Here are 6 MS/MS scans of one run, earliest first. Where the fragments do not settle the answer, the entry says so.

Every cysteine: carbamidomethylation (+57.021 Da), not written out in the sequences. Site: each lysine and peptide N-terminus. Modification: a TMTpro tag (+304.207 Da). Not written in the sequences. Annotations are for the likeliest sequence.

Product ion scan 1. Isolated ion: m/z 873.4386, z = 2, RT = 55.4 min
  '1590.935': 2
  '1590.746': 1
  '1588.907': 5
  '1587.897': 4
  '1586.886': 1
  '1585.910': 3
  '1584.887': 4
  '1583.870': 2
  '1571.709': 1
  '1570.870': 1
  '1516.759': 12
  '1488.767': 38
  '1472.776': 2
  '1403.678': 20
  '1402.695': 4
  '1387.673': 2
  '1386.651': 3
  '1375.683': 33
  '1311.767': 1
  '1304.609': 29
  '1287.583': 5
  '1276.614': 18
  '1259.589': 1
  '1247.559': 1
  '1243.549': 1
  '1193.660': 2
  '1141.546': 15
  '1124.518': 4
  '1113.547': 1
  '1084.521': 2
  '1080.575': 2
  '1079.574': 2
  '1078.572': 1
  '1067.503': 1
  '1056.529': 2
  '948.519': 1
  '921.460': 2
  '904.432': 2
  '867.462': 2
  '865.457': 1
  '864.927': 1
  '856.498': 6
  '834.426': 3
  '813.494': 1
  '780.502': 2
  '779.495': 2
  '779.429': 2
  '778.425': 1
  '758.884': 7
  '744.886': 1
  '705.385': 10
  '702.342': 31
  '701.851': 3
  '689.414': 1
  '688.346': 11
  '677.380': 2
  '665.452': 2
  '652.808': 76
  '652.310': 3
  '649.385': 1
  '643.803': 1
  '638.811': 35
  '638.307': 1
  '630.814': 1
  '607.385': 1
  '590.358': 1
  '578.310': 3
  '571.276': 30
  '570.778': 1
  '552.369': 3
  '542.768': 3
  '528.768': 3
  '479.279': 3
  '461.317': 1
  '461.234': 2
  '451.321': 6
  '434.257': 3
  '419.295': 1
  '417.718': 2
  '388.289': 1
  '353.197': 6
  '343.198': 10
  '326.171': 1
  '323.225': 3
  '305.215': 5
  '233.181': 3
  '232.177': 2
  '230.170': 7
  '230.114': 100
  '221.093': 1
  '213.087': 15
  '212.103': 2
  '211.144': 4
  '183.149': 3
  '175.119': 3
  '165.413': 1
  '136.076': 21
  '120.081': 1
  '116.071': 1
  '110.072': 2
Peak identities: 230.114 (y(2)), 343.198 (y(3)), 461.317 (b(1)), 590.358 (b(2)), 705.385 (b(3)), 834.426 (b(4)), 921.460 (b(5)), 1084.521 (b(6)), 542.768 (b(6) 2+), 1141.546 (b(7)), 571.276 (b(7) 2+), 1304.609 (b(8)), 652.808 (b(8) 2+), 1403.678 (b(9)), 702.342 (b(9) 2+), 1516.759 (b(10)), 758.884 (b(10) 2+), 212.103 (y(2)-H2O), 213.087 (y(2)-NH3), 326.171 (y(3)-NH3), 904.432 (b(5)-NH3), 1067.503 (b(6)-NH3), 1124.518 (b(7)-NH3), 1287.583 (b(8)-NH3), 643.803 (b(8)-H2O 2+), 1386.651 (b(9)-NH3), 1056.529 (a(6)), 1113.547 (a(7)), 1276.614 (a(8)), 1375.683 (a(9)), 1488.767 (a(10)), 864.927 (precursor-NH3 2+), 183.149 (int LP-CO), 211.144 (int LP), 221.093 (int YG), 136.076 (Imm-Y), 305.215 (cleaved tag)
Leading candidate: REDESYGYVLPN (0.99)
PTMs: only the fixed ones

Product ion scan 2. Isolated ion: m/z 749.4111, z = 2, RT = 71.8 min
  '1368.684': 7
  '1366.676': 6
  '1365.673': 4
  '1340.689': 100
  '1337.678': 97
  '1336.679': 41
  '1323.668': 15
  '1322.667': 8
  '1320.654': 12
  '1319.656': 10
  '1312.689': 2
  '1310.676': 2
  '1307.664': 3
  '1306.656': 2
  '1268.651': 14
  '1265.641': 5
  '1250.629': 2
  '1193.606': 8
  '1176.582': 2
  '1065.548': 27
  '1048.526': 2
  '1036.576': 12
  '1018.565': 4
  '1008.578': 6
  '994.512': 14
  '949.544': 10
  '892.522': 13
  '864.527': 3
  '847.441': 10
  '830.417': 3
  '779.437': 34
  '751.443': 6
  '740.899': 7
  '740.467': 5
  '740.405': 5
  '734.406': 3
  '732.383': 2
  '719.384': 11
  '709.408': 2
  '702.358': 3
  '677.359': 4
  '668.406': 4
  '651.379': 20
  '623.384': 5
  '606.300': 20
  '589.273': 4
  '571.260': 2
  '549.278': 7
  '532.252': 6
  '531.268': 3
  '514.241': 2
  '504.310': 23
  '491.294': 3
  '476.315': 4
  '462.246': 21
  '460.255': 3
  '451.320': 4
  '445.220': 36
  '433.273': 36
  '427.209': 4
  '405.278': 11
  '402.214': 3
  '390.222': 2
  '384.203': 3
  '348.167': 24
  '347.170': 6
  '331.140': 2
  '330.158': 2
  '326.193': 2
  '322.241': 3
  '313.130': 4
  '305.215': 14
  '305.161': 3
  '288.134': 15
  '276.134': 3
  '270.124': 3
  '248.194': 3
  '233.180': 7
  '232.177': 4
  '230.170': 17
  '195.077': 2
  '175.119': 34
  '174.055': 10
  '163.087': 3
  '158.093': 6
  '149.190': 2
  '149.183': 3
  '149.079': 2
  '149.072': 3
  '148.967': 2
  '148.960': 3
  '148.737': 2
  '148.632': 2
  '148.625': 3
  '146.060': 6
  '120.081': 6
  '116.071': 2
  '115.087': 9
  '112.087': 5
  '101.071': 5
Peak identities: 175.119 (y(1)), 462.246 (y(3)), 549.278 (y(4)), 606.300 (y(5)), 719.384 (y(6)), 847.441 (y(7)), 994.512 (y(8)), 1065.548 (y(9)), 433.273 (b(1)), 504.310 (b(2)), 651.379 (b(3)), 779.437 (b(4)), 892.522 (b(5)), 949.544 (b(6)), 1036.576 (b(7)), 158.093 (y(1)-NH3), 348.167 (y(2)-NH3), 445.220 (y(3)-NH3), 531.268 (y(4)-H2O), 532.252 (y(4)-NH3), 589.273 (y(5)-NH3), 702.358 (y(6)-NH3), 830.417 (y(7)-NH3), 1048.526 (y(9)-NH3), 1018.565 (b(7)-H2O), 405.278 (a(1)), 476.315 (a(2)), 623.384 (a(3)), 751.443 (a(4)), 864.527 (a(5)), 1008.578 (a(7)), 740.405 (precursor-H2O 2+), 740.899 (precursor-NH3 2+), 276.134 (int FQ), 288.134 (int PW[Trp->Kynurenin]), 347.170 (int AFQ), 460.255 (int AFQI), 101.071 (Imm-Q), 112.087 (Imm-R-NH3), 120.081 (Imm-F), 305.215 (cleaved tag)
Leading candidate: QAFQIGSPW[Trp->Kynurenin]R (0.90)
PTMs: oxidation to kynurenine on W9

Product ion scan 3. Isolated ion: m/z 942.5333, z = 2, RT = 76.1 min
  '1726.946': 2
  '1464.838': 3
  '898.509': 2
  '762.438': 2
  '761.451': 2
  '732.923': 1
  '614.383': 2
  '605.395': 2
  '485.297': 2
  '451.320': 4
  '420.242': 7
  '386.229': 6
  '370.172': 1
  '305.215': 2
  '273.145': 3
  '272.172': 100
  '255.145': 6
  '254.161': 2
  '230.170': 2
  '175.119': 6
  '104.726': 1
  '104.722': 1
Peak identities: 451.320 (y(1)), 614.383 (y(2)), 761.451 (y(3)), 898.509 (y(4)), 1464.838 (y(10)), 732.923 (y(10) 2+), 420.242 (b(1)), 305.215 (cleaved tag)
Leading candidate: DPQ[Deamidated]GLGLHFYK (0.80)

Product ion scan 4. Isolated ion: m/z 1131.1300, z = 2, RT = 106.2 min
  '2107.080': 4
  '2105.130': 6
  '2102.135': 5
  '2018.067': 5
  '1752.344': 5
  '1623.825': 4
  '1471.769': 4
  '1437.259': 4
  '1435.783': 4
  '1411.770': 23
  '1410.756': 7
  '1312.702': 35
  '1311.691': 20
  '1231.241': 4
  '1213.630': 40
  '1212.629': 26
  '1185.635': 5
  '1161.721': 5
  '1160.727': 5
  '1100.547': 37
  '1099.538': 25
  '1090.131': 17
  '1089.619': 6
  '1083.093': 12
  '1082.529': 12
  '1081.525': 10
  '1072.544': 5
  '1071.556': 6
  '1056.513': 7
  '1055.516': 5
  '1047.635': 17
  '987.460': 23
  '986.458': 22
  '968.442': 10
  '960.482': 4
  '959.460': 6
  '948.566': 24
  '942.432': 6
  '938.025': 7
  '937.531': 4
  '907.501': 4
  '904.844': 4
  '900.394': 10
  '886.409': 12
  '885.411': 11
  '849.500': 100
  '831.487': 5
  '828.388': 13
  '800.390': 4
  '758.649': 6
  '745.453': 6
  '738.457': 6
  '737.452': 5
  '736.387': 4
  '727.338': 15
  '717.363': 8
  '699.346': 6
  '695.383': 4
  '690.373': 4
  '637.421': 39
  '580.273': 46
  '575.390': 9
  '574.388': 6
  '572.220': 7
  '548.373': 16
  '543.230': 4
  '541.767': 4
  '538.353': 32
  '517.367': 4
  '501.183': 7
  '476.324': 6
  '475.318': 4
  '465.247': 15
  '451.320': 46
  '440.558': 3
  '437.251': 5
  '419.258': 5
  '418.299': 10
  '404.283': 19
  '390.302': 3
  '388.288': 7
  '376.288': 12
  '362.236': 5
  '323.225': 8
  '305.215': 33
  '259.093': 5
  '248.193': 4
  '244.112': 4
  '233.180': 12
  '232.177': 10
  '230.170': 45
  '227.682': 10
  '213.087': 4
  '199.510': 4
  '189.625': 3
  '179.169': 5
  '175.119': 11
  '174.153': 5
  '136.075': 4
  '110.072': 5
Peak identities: 451.320 (y(1)), 538.353 (y(2)), 637.421 (y(3)), 849.500 (y(5)), 948.566 (y(6)), 1047.635 (y(7)), 1160.727 (y(8)), 465.247 (b(1)), 580.273 (b(2)), 727.338 (b(3)), 828.388 (b(4)), 885.411 (b(5)), 986.458 (b(6)), 1099.538 (b(7)), 1212.629 (b(8)), 1311.691 (b(9)), 1410.756 (b(10)), 831.487 (y(5)-H2O), 968.442 (b(6)-H2O), 1081.525 (b(7)-H2O), 437.251 (a(1)), 699.346 (a(3)), 800.390 (a(4)), 213.087 (int PD), 305.215 (cleaved tag), 886.409 (b(5) isotope), 987.460 (b(6) isotope), 1082.529 (b(7)-H2O isotope), 1100.547 (b(7) isotope), 1161.721 (y(8) isotope), 1213.630 (b(8) isotope), 1312.702 (b(9) isotope), 1411.770 (b(10) isotope)
Leading candidate: CDFTGTLIVVPDVSK via the M+2 peak (0.90)
PTMs: only the fixed ones

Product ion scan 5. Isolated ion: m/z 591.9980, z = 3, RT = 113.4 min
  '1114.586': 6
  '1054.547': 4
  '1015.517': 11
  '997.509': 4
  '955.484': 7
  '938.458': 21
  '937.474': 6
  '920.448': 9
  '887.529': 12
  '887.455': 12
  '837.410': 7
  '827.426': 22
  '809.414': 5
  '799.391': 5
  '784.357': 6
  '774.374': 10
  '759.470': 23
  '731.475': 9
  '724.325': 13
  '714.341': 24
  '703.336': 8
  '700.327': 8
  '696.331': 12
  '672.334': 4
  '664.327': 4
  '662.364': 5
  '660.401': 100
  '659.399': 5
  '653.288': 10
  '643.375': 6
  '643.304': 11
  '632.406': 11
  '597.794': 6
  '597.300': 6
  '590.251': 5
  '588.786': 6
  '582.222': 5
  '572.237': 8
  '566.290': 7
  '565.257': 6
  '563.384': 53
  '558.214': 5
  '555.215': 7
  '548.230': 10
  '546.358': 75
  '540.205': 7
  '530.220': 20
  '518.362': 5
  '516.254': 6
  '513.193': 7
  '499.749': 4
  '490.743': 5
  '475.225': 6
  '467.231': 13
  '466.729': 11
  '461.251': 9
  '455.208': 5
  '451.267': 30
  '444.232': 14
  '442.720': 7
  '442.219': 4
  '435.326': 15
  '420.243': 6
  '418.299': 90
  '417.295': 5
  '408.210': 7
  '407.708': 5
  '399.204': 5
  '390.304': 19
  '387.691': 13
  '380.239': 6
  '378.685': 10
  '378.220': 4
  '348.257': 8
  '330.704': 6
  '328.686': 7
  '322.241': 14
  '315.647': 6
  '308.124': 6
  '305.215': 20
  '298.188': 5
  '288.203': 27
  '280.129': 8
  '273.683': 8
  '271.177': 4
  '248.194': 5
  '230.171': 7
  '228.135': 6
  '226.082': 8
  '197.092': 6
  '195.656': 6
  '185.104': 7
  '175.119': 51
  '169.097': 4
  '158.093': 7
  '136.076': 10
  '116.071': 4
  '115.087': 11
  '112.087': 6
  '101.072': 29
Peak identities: 175.119 (y(1)), 288.203 (y(2)), 451.267 (y(3)), 590.251 (y(4)), 703.336 (y(5)), 774.374 (y(6)), 387.691 (y(6) 2+), 887.455 (y(7)), 444.232 (y(7) 2+), 1015.517 (y(8)), 1114.586 (y(9)), 418.299 (b(1)), 546.358 (b(2)), 660.401 (b(3)), 759.470 (b(4)), 887.529 (b(5)), 158.093 (y(1)-NH3), 271.177 (y(2)-NH3), 572.237 (y(4)-H2O), 378.685 (y(6)-H2O 2+), 997.509 (y(8)-H2O), 499.749 (y(8)-NH3 2+), 643.375 (b(3)-NH3), 390.304 (a(1)), 518.362 (a(2)), 632.406 (a(3)), 731.475 (a(4)), 228.135 (int VQ), 101.072 (Imm-Q), 112.087 (Imm-R-NH3), 136.076 (Imm-Y), 305.215 (cleaved tag)
Leading candidate: LQNVQIALDYLR and an aluminium ion in place of three protons (+23.958 Da), position not fixed by the fragments (0.90)

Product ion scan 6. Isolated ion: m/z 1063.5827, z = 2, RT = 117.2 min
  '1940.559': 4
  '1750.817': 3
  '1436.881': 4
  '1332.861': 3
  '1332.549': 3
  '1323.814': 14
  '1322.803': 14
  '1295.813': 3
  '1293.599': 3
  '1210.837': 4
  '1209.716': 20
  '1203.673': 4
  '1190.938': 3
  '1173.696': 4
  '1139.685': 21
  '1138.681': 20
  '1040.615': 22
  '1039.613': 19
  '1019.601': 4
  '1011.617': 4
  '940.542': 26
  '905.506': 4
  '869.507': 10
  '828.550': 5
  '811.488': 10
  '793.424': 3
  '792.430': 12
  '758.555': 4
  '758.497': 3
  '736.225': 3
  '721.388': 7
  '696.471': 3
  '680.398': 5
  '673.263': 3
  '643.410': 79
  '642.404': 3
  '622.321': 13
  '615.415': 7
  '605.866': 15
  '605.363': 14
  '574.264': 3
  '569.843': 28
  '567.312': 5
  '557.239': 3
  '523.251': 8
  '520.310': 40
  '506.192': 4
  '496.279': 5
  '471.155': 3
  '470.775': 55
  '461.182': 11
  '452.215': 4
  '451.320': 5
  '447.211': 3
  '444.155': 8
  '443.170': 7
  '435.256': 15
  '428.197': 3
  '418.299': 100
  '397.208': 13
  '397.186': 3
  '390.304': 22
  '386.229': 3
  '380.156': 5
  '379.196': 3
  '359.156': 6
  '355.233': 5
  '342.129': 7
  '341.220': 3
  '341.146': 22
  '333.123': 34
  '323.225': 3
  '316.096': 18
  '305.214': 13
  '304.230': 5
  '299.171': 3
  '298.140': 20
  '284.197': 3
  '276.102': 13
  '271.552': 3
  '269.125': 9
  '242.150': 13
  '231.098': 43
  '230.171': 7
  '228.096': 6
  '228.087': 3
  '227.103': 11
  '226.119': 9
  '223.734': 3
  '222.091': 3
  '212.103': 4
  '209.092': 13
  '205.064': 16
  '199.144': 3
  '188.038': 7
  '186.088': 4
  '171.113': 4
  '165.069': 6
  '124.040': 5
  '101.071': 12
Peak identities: 231.098 (y(2)), 359.156 (y(3)), 506.192 (y(4)), 418.299 (b(1)), 643.410 (b(3)), 869.507 (b(5)), 940.542 (b(6)), 1039.613 (b(7)), 1138.681 (b(8)), 1209.716 (b(9)), 1322.803 (b(10)), 341.146 (y(3)-H2O), 342.129 (y(3)-NH3), 673.263 (y(6)-H2O), 390.304 (a(1)), 615.415 (a(3)), 1011.617 (a(7)), 284.197 (int VAL), 298.140 (int PEA), 299.171 (int LQG), 333.123 (int QGM[Oxidation]), 341.220 (int AVVA), 355.233 (int LLQ), 397.208 (int PEAV), 452.215 (int PQPE), 461.182 (int QGM[Oxidation]Q), 496.279 (int PEAVV), 523.251 (int PQPEA), 567.312 (int PEAVVA), 622.321 (int PQPEAV), 101.071 (Imm-Q), 305.214 (cleaved tag), 1040.615 (b(7) isotope), 1139.685 (b(8) isotope), 1323.814 (b(10) isotope)
Leading candidate: LPQPEAVVALLQGM[Oxidation]QPD (0.99)
PTMs: oxidation on M14

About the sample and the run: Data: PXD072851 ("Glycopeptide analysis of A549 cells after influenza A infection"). Sample details: organism: Homo sapiens; influenza A virus; strain: A549; material: cells; fraction: F14. The protease here was trypsin. MS2 fragmentation method: HCD.